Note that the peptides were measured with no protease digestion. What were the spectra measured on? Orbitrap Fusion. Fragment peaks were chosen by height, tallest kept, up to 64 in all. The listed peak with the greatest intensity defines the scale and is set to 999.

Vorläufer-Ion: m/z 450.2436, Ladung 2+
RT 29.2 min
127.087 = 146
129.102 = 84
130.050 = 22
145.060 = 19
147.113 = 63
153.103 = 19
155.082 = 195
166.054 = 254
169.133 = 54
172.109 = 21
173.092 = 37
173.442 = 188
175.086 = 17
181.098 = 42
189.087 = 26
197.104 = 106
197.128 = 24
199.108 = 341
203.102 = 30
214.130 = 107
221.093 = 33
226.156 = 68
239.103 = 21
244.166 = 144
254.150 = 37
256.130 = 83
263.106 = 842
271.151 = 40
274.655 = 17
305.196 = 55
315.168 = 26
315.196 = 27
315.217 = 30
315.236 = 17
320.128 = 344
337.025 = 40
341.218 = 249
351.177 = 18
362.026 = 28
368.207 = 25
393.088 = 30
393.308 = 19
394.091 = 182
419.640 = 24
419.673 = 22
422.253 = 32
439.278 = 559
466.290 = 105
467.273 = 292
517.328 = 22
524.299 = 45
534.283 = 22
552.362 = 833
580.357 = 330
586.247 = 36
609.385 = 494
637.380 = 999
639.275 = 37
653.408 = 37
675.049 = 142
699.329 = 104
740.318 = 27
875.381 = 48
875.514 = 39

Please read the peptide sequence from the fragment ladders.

Precursor m/z 450.2436 at 2+ works out to 898.473 Da neutral mass.

y ladder (C-terminus first), start = water + proton (19.018):
y1 166.054: +147.036 = M(+15.99)
y2 263.106: +97.052 = P
y3 320.128: +57.022 = G
Mass difference, last y ion to MH+: 579.35 = a gap (residues unknown)

b series | from N-terminus | start H+ (1.007):
b2 214.130: +213.123 = a gap that fits G + R, or N + V (order open)
b3 271.151: +57.021 = G
b4 368.207: +97.056 = P
b5 467.273: +99.066 = V
b6 580.357: +113.084 = L/I
b7 637.380: +57.023 = G
Subtract the last b ion from the whole peptide (MH+, less water): 244.09 = a gap that fits D + E, or M(+15.99) + P (order open)

These singly charged ions give only part of the sequence: {213.123}GPVLGPM[Oxidation]. Leu and Ile weigh the same, so both are written L.

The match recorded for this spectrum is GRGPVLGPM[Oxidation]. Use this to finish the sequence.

GR weighs 213.123, for the gap of 213.123.
Its calculated mass is 898.469 Da, and the precursor gives 898.473.

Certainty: high
Fragment ions: y1 166.054 | b2-NH3 197.104 | y2-CH4SO 199.108 | b2 214.130 | internal GPV 254.150 | y3-CH4SO 256.130 | y2 263.106 | b3 271.151 | y3 320.128 | b4-NH3 351.177 | b4 368.207 | a5 439.278 | b5 467.273 | a6 552.362 | b6 580.357 | a7 609.385 | b7 637.380